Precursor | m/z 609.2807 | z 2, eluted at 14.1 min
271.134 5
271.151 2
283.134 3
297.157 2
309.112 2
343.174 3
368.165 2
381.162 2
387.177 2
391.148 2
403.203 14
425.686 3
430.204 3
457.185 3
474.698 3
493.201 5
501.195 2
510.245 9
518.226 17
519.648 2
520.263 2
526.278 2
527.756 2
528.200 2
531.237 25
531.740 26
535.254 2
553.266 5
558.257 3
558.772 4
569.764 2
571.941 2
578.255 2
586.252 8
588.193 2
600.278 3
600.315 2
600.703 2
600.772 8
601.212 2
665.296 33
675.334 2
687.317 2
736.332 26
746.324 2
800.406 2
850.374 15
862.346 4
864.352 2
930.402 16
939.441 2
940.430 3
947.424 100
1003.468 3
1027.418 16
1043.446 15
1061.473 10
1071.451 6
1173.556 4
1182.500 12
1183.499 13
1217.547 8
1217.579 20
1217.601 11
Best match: GVNPNAFDGRGN
Estimated confidence: 99%
Other possibilities: none
Modifications: none; Molecular formula: C50H76N18O18; Intensity explained: 64%; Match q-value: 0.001; Neutral mass: 1216.547 Da
Fragment annotation: 947.42 = y9, 665.30 = y6, 531.74 = y10++ iso1, 736.33 = y7, 531.24 = y10++, 518.23 = y5, 930.40 = y9-NH3, 850.37 = y8, 1043.45 = y10-H2O, 403.20 = y4, 1061.47 = y10, 600.77 = p-NH3++, 553.27 = b6, 271.13 = b3, 430.20 = PNAF internal, 600.28 = p-H2O++, 425.69 = y8++, 271.15 = GRG internal, 501.20 = y5-NH3, 535.25 = b6-H2O

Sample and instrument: Cleaved with trypsin.